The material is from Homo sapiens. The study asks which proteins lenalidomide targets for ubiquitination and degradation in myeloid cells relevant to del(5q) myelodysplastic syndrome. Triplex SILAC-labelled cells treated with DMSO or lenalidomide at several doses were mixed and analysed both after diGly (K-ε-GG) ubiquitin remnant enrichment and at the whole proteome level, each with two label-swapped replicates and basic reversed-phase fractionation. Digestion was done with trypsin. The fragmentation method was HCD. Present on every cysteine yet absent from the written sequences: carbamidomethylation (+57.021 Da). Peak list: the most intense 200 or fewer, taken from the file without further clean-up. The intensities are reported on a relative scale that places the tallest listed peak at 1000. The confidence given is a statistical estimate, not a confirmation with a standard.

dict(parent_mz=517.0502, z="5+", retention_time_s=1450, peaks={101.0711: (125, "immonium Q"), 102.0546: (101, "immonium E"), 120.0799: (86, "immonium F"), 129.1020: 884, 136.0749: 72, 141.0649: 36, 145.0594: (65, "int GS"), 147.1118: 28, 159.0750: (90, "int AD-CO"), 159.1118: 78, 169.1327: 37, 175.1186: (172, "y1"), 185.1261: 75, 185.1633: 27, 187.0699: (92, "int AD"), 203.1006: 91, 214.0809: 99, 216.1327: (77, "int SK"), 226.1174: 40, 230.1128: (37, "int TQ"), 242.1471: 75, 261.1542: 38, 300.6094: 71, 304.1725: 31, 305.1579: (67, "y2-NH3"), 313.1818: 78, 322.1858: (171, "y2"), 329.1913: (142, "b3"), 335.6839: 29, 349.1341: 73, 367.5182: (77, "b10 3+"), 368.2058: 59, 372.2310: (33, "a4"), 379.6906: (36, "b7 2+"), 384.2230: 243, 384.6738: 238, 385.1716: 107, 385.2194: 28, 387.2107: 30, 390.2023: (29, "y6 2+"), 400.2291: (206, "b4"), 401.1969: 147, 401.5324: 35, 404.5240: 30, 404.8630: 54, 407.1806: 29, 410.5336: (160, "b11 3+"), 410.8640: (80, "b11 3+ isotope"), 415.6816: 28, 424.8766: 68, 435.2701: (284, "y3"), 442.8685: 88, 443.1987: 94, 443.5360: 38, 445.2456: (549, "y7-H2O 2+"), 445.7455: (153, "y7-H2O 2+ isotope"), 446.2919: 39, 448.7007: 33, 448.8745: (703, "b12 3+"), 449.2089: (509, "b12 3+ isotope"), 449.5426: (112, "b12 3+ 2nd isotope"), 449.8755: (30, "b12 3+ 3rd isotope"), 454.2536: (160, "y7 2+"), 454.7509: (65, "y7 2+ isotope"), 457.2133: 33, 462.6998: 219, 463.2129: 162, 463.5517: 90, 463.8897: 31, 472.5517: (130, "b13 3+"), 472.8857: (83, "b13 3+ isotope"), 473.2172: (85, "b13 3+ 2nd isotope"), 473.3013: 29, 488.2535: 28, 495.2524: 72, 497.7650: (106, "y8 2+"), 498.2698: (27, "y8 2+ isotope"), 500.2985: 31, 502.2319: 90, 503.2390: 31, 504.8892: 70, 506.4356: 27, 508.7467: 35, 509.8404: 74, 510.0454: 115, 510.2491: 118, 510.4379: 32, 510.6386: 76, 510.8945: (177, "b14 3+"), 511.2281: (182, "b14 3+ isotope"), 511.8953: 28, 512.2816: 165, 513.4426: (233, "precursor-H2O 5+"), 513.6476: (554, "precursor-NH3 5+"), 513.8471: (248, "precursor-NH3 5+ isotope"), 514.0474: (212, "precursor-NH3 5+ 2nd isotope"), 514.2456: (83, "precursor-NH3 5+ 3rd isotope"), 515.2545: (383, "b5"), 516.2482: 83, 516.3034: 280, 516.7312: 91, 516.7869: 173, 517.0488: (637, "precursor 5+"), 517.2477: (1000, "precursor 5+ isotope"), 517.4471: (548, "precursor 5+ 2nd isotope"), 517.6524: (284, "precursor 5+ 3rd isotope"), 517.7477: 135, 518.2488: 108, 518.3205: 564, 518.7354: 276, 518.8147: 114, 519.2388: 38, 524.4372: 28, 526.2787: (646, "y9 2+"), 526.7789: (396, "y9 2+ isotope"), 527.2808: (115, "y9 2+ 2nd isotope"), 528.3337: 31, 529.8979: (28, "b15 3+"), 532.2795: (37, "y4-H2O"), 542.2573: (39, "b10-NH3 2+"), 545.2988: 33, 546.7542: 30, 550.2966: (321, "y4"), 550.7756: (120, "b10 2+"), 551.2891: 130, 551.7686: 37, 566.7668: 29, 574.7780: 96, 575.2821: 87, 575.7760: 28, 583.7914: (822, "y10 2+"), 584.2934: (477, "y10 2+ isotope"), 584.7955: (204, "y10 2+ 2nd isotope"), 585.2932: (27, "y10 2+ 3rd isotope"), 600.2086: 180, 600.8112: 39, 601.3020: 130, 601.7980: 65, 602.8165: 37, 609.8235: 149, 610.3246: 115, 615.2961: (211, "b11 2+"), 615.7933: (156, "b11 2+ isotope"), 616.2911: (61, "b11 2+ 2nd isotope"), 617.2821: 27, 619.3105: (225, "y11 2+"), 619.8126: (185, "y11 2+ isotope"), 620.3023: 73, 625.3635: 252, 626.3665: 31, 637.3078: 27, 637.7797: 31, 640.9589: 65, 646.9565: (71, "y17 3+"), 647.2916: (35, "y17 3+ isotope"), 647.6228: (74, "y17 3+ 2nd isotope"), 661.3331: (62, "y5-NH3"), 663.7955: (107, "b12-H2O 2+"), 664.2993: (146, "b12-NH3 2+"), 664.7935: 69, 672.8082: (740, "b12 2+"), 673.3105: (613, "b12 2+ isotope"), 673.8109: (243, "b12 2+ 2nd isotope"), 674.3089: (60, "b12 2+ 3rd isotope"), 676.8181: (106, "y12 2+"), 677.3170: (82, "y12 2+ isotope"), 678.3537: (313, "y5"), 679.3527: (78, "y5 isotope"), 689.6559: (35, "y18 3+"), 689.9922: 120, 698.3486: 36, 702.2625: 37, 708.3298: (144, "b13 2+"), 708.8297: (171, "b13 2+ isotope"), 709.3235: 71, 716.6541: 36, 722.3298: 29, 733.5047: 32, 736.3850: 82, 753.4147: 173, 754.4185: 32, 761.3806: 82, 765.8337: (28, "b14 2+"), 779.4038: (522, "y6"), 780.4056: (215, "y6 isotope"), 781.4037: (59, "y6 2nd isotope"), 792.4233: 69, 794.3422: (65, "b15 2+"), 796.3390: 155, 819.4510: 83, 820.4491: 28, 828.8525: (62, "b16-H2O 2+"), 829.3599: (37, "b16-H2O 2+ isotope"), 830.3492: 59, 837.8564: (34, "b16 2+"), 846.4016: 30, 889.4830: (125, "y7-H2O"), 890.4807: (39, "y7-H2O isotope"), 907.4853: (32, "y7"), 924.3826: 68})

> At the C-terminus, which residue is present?
Arginine, R.

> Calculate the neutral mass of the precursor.
(m/z − 1.00728) × 5 = 2580.215 Da.

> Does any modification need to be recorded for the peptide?
No reportable modification.

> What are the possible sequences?
RTAADKDRGEEDADGSKTQDLFR (confidence 99%)

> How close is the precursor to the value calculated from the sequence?
The calculated m/z comes out at 517.0506, for an error of -0.7 ppm.

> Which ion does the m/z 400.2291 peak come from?
The signal at m/z 400.2291 corresponds to b4, namely the first 4 residues (RTAA), charge 1+.

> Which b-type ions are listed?
b3, b4, b5, b7, b10, b11, b12, b13, b14, b15 and b16.

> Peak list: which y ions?
y1, y2, y3, y4, y5, y6, y7, y8, y9, y10, y11, y12, y17 and y18.